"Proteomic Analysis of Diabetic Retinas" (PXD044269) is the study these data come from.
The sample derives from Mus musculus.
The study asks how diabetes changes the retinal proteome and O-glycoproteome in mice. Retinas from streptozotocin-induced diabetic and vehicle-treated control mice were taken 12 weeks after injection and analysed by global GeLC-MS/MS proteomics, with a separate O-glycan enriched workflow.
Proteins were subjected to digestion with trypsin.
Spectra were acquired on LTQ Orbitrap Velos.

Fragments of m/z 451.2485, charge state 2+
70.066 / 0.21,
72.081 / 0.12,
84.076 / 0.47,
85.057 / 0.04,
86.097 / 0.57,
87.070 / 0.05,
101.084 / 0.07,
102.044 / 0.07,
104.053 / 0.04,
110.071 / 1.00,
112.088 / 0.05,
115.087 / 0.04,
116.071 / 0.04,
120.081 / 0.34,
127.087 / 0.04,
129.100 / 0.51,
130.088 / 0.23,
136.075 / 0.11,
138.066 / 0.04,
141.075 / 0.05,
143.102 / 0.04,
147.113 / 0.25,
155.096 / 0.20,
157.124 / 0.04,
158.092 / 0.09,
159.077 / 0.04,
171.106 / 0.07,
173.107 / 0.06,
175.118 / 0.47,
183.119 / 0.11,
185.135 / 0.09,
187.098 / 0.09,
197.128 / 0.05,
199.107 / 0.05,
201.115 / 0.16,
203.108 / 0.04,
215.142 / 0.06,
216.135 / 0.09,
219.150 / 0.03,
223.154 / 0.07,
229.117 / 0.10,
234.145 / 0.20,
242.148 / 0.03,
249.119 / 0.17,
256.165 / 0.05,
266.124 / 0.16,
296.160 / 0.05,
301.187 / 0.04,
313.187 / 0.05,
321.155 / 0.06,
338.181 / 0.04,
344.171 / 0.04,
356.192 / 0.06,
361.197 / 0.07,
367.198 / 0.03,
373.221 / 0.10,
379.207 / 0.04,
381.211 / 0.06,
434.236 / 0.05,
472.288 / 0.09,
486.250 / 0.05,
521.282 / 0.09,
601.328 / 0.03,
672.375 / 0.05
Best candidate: HQLAAFSK, probability 99%
Theoretical neutral mass: 900.4818 Da; Error: +0.8 ppm; Matched intensity: 48%; Bond coverage: 5 of 7; Protein's organism: Mus musculus; Observed mass: 900.482 Da; Residues the ladder does not order: H1-Q2
Labelled peaks: 110.071 -> imm H, 86.097 -> imm L/I, 129.100 -> y1-18, 120.081 -> imm F, 147.113 -> y1, 130.088 -> y1-17, 234.145 -> y2, 266.124 -> b2, 216.135 -> y2-18, 521.282 -> b5, 361.197 -> b3-18, 381.211 -> y3, 256.165 -> internal-LAA, 313.187 -> internal-QLA, 434.236 -> y4-18, 379.207 -> b3